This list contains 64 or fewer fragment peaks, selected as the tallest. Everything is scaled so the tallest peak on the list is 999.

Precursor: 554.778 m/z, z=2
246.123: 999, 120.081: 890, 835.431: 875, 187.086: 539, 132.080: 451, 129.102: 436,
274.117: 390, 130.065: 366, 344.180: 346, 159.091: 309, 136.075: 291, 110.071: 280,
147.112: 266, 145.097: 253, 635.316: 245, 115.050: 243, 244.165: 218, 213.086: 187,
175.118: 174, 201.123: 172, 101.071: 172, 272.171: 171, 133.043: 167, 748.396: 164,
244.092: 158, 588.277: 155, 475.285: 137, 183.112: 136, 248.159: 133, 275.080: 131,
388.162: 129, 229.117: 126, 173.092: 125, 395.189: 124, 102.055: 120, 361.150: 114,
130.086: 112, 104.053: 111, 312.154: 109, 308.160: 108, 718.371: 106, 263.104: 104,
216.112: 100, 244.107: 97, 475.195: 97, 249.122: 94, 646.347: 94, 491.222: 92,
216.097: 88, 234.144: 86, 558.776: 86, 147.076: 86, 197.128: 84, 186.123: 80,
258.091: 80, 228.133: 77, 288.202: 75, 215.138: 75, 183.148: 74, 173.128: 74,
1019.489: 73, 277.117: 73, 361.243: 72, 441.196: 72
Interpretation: SWSLC[Carbamidomethyl]NLTK
Confidence: 99%
Other candidates: n/a
Mods: carbamidomethylation on C5 | Elemental formula: C48H77N13O15S | Explained intensity: 37% | Bond coverage: 7 of 8 | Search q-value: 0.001 | Measured neutral mass: 1107.541 Da | Residues the ladder does not order: S1-W2
Ion assignments: [(147.112, "y1"), (248.159, "y2"), (361.243, "y3"), (475.285, "y4"), (635.316, "y5"), (748.396, "y6"), (835.431, "y7"), (274.117, "b2"), (361.150, "b3"), (129.102, "y1-H2O"), (130.086, "y1-NH3"), (246.123, "a2"), (388.162, "internal LC[Carbamidomethyl]N"), (475.195, "internal SLC[Carbamidomethyl]N"), (133.043, "Imm-C(cam)"), (159.091, "Imm-W")]

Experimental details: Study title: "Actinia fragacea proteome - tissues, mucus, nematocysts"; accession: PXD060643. Organism(s): Actinia fragacea. Sample conditions: extract: SDT buffer protein extract, trypsin digest. Enzyme: trypsin. Which instrument? Q Exactive HF.